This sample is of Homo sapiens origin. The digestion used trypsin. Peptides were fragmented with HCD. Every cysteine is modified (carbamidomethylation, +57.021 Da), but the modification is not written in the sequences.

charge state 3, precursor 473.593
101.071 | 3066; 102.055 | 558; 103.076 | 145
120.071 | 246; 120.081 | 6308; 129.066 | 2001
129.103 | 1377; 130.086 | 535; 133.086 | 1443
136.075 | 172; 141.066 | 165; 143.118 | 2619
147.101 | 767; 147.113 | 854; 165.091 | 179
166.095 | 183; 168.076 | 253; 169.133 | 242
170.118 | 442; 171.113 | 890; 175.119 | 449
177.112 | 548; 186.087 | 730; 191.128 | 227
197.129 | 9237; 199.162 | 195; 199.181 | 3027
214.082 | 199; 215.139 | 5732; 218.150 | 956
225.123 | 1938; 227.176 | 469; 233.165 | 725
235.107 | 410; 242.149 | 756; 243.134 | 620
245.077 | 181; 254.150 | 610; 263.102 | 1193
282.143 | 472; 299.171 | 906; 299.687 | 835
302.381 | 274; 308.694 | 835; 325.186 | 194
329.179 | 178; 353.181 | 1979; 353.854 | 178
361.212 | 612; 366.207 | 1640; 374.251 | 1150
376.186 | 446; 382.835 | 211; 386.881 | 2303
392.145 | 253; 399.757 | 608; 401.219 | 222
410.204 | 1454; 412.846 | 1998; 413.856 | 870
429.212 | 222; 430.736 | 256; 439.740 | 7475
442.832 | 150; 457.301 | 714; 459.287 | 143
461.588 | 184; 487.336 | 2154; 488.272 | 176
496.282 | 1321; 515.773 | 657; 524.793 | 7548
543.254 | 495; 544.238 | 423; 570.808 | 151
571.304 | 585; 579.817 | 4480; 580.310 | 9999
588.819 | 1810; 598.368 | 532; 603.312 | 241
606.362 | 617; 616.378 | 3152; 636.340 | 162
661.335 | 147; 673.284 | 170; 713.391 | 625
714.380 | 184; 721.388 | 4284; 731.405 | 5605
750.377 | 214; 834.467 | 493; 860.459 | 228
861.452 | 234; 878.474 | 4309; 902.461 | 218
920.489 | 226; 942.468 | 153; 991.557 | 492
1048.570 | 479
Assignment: EIQGLFDELRAK
Estimated confidence: 99%
Matched intensity: 69% | Source protein: Mitogen-activated protein kinase kinase kinase 11 (MAP3K11, Q16584) | Location: 402-413 | Taxon: Homo sapiens
Peak annotations: 147.113 -> y1, 218.150 -> y2, 374.251 -> y3, 487.336 -> y4, 616.378 -> y5, 308.694 -> y5^2, 731.405 -> y6, 366.207 -> y6^2, 878.474 -> y7, 439.740 -> y7^2, 991.557 -> y8, 496.282 -> y8^2, 1048.570 -> y9, 524.793 -> y9^2, 588.819 -> y10^2, 243.134 -> b2, 129.103 -> y1-H2O, 130.086 -> y1-NH3, 598.368 -> y5-H2O, 299.687 -> y5-H2O^2, 713.391 -> y6-H2O, 714.380 -> y6-NH3, 860.459 -> y7-H2O, 861.452 -> y7-NH3, 430.736 -> y7-H2O^2, 579.817 -> y10-H2O^2, 580.310 -> y10-NH3^2, 225.123 -> b2-H2O, 353.181 -> b3-H2O, 410.204 -> b4-H2O, 102.055 -> a1, 215.139 -> a2, 143.118 -> int. GL-CO, 171.113 -> int. GL, 186.087 -> int. QG, 235.107 -> int. FD-CO, 242.149 -> int. IQ, 245.077 -> int. DE, 263.102 -> int. FD, 299.171 -> int. IQG, 376.186 -> int. LFD, 392.145 -> int. FDE, 101.071 -> immonium Q, 120.081 -> immonium F